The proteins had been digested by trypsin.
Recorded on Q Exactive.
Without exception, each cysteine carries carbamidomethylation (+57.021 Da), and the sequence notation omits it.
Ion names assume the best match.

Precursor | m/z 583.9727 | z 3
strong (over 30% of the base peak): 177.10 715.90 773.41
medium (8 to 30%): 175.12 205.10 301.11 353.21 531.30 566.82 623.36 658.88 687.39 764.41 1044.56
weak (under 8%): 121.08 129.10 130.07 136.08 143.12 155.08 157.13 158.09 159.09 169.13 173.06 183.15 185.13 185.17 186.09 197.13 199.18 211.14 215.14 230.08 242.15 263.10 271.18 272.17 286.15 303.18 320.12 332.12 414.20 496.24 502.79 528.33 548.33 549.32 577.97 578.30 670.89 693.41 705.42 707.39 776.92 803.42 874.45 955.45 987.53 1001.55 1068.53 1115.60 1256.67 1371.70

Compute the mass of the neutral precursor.
1748.896 Da = 3 × (m/z − 1.00728).

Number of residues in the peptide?
Peptide length = 17 residues.

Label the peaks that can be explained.
175.12: y1 +R, 303.18: y2 +Q, 549.32: y4 +FV, 705.42: y5 +R, 353.21: y5^2, 502.79: y8^2 +LAD, 531.30: y9^2 +G, 566.82: y10^2 +A, 623.36: y11^2 +L, 658.88: y12^2 +A, 687.39: y13^2 +G, 715.90: y14^2 +G, 773.41: y15^2 +D, 205.10: b2 +GF, 320.12: b3 +D, 158.09: y1-NH3, 286.15: y2-NH3, 803.42: y6-NH3, 874.45: y7-NH3, 987.53: y8-NH3, 1044.56: y9-NH3, 1115.60: y10-NH3, 764.41: y15-H2O^2, 177.10: a2, 577.97: prec-H2O^3, 157.13: int. AL-CO, 173.06: int. DG, 185.13: int. AL, 186.09: int. GGA, 230.08: int. DGG, 242.15: int. GAL, 263.10: int. FD, 301.11: int. DGGA, 578.30: prec-H2O^3 iso1

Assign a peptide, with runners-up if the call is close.
GFDGGALAGLADRFVQR (prob. 0.99)

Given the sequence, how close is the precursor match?
The mass error is +0.3 ppm, as the calculated m/z is 583.9725.

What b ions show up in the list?
b2 and b3.